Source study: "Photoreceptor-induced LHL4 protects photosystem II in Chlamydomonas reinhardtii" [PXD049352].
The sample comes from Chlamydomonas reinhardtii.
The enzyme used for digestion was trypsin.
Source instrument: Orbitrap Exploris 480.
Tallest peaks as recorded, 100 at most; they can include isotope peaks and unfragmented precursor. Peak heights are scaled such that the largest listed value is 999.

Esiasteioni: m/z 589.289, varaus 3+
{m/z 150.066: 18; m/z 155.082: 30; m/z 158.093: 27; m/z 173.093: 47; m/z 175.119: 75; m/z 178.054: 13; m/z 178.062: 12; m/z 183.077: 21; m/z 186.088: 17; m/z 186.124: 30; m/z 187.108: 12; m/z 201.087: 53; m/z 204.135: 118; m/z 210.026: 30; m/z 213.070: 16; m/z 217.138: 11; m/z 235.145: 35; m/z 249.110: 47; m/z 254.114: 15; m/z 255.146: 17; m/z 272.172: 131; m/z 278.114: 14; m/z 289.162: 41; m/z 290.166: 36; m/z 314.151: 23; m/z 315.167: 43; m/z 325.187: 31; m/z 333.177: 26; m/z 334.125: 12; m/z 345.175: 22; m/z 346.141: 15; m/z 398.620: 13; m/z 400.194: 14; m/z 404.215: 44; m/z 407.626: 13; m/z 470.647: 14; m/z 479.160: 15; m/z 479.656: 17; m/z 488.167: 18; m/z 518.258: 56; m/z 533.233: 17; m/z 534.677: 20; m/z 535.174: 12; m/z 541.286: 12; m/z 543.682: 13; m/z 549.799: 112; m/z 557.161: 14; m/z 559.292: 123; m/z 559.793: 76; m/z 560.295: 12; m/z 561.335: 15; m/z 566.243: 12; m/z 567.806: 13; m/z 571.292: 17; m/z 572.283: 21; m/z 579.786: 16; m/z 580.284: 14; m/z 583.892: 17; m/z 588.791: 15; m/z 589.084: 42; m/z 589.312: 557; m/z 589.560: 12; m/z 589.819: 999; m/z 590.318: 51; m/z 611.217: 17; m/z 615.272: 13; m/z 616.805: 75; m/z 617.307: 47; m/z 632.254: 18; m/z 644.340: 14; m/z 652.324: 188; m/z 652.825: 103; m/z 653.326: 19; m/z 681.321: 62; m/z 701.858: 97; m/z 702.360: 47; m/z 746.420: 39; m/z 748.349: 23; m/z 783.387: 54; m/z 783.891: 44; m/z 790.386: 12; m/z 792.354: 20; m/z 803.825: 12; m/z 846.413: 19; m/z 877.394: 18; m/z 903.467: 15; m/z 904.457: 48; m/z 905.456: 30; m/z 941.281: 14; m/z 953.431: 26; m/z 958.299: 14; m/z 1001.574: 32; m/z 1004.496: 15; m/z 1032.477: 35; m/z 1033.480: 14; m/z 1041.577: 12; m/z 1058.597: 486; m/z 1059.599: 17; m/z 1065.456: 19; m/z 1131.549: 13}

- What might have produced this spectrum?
  1. EAYVADGRPYGSVEPR	confident

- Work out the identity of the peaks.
  y(1) (175.119), y(2) (272.172), y(6) (644.340), y(8) (904.457), y(10)²⁺ (559.292), y(11)²⁺ (616.805), y(12)²⁺ (652.324), y(13)²⁺ (701.858), y(14)²⁺ (783.387), b(2) (201.087), y(1)-NH3 (158.093), y(2)-NH3 (255.146), b(2)-H2O (183.077), b(3)-H2O (346.141), a(2) (173.093), internal ADGR (400.194), y(10)²⁺ isotope (559.793), y(10)²⁺ 2nd isotope (560.295), y(11)²⁺ isotope (617.307), y(12)²⁺ isotope (652.825), y(12)²⁺ 2nd isotope (653.326), y(13)²⁺ isotope (702.360), y(14)²⁺ isotope (783.891), y(8) isotope (905.456)

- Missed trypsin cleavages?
  No.

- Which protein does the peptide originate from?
  Photolyase/cryptochrome alpha/beta domain-containing protein (CHLRE_13g586350v5, A0A2K3D0R8), residues 438 to 453.

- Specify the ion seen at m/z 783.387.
  That peak, m/z 783.387, is y(14)²⁺: the last 14 residues (YVADGRPYGSVEPR), charge 2+.

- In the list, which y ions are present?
  y1, y2, y6, y8, y10, y11, y12, y13 and y14.